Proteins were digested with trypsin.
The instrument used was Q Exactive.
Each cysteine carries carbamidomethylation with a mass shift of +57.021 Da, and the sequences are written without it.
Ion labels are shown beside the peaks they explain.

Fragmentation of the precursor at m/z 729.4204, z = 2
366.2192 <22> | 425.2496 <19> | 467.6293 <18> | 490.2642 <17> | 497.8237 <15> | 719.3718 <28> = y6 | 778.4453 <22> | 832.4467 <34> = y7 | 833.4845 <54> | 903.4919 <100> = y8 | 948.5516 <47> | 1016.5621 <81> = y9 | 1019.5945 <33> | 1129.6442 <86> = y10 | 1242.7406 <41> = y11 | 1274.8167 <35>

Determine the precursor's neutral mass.
1456.826 Da, obtained as 2 × (m/z − 1.00728).

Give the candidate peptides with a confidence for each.
QSILLALQELSSR (confidence 0.99)

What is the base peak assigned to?
m/z 903.4919 is identified as y8, representing the last 8 residues (ALQELSSR), charge 1+.

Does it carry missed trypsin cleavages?
Zero missed sites.

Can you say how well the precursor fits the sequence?
Error +0.9 ppm vs. calculated m/z 729.4197.